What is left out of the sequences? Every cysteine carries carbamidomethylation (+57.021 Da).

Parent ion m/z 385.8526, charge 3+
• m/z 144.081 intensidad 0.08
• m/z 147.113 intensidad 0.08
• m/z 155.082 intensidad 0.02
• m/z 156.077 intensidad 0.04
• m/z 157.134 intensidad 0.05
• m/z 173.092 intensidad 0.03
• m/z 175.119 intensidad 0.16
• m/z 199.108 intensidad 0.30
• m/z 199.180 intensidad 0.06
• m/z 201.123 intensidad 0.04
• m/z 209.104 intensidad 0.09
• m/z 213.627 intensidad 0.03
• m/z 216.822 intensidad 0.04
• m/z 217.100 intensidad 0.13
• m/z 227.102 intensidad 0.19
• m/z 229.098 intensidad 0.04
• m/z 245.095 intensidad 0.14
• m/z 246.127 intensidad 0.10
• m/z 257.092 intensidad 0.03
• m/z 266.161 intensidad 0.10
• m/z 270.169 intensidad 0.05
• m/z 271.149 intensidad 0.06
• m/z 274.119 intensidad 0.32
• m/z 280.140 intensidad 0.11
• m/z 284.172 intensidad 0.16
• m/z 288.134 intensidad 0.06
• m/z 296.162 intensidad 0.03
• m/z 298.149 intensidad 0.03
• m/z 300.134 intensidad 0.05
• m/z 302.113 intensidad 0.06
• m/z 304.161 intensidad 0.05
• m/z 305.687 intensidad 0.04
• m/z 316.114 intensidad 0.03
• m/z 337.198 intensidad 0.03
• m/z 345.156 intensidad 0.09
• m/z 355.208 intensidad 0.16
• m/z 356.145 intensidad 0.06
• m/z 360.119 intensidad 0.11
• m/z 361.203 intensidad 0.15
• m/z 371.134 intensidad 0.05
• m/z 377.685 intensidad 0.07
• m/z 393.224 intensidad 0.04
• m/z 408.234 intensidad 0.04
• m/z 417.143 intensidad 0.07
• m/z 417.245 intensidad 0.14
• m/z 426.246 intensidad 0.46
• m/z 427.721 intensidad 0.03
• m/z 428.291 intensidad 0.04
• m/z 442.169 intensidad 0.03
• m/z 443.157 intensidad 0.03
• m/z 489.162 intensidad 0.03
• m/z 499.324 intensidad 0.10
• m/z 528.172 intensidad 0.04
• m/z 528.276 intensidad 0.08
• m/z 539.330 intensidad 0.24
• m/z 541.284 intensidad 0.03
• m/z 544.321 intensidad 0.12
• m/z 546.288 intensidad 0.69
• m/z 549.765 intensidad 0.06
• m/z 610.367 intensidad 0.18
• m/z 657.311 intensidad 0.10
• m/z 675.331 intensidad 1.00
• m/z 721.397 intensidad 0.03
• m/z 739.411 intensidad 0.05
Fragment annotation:
mz,ion
147.113,y1 +K
284.172,y2 +H
355.208,y3 +A
426.246,y4 +A
213.627,y4^2
539.330,y5 +L
270.169,y5^2
610.367,y6 +A
305.687,y6^2
739.411,y7 +E
427.721,y8^2 +D
549.765,y10^2 +N[Ammonia-loss]F
302.113,b3 +GN[Ammonia-loss]F
417.143,b4 +D
266.161,y2-H2O
337.198,y3-H2O
408.234,y4-H2O
721.397,y7-H2O
361.203,y7-H2O^2
528.172,b5-H2O
274.119,a3
280.140,internal AAH
316.114,internal DEA
360.119,internal N[Ammonia-loss]FD
393.224,internal LAAH
489.162,internal N[Ammonia-loss]FDE
Putative IDs:
- GN[Ammonia-loss]FDEALAAHK (75%)

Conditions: Source species: Bos taurus. Sample details: material: testes parenchyma. The digestion used trypsin. Spectra from Q Exactive, fragmentation method HCD.